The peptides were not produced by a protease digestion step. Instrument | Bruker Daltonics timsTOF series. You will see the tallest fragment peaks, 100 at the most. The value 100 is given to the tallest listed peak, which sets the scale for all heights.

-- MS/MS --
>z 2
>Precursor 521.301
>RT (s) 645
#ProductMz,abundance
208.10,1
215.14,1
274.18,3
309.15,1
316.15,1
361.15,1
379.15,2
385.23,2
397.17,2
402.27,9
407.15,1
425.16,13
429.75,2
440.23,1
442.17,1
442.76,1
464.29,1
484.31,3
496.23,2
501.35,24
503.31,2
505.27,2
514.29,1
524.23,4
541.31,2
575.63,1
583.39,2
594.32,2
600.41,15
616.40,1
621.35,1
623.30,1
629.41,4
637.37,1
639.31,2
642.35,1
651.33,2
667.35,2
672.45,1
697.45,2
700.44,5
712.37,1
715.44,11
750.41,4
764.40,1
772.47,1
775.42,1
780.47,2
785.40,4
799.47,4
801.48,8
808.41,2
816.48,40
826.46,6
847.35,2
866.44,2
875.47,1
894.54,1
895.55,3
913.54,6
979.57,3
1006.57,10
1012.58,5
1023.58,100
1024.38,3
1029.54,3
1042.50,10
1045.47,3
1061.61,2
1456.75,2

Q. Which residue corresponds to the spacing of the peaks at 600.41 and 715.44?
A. Spacing 115.03 -> aspartate (D), residue mass 115.03.

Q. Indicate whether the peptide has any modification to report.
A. No, none to report.

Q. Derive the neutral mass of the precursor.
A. 1040.587 Da [(m/z − 1.00728) × 2].

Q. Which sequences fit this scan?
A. QPTDVVKVR (high)

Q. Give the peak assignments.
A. b2-H2O 208.10; y2 274.18; b3-H2O 309.15; int. TDV 316.15; y3 402.27; b4-NH3 425.16; y4-NH3 484.31; y4 501.35; b5-NH3 524.23; y5-NH3 583.39; y5 600.41; b6-NH3 623.30; y6 715.44; b7-H2O 750.41; y7-NH3 799.47; y7 816.48; y8-H2O 895.55; y8 913.54

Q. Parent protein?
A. Dicarboxylate carrier SLC25A8 (UCP2, P55851), residues 135 to 143; the same sequence is also encoded elsewhere (other genes: 1).

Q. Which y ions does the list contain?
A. y2, y3, y4, y5, y6, y7 and y8.

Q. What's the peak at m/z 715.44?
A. The ion observed at m/z 715.44 is y6. It represents the last 6 residues (DVVKVR), charge 1+.